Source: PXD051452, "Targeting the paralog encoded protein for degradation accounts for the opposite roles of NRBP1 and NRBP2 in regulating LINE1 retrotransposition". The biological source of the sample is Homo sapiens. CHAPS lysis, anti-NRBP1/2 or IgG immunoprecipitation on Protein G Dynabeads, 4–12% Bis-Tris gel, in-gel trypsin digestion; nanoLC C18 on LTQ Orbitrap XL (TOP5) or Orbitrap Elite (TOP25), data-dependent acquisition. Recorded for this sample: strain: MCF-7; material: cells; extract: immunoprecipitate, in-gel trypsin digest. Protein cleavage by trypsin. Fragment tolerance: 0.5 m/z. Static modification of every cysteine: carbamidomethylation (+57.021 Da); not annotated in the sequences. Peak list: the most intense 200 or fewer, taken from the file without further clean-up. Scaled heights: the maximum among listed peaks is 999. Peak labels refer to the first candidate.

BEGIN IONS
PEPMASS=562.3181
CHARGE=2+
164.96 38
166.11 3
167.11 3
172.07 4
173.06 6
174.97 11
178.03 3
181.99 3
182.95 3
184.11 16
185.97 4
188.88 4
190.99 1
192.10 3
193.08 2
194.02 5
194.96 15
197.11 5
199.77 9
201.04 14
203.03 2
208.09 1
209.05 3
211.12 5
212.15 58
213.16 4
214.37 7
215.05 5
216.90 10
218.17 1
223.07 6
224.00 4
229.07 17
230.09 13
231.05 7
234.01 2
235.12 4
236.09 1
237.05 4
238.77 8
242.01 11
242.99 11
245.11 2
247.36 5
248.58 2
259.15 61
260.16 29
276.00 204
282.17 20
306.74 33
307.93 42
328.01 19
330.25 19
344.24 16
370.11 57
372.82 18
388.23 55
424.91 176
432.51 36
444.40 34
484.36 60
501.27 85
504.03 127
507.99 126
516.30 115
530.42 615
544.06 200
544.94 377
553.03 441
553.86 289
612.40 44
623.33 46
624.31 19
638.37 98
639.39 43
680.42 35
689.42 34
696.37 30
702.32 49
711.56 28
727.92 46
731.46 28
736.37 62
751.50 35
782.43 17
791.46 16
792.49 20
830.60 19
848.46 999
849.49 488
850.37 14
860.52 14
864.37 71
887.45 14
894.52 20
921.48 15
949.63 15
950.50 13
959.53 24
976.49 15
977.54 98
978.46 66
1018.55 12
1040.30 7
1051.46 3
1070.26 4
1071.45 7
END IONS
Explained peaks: 260.16 [y(2) +IK] | 388.23 [y(3) +Q] | 501.27 [y(4) +I] | 638.37 [y(5) +H] | 751.50 [y(6) +L] | 848.46 [y(7) +P] | 424.91 [y(7)^2] | 276.00 [b(2) +M[+15.9949]Q] | 623.33 [b(5) +PLH] | 736.37 [b(6) +I] | 864.37 [b(7) +Q] | 977.54 [b(8) +I] | 370.11 [y(3)-H2O] | 484.36 [y(4)-NH3] | 259.15 [b(2)-NH3] | 553.03 [parent-H2O^2] | 624.31 [b(5) isotope] | 639.39 [y(5) isotope] | 849.49 [y(7) isotope] | 978.46 [b(8) isotope]
Best hit: M[+15.9949]QPLHIQIK, near certain
Modifications: oxidation on M1
Monoisotopic mass: 1122.6220 Da
Error: -0.3 ppm
Share of listed intensity explained: 52%
Backbone bonds with an ion: 7 of 8
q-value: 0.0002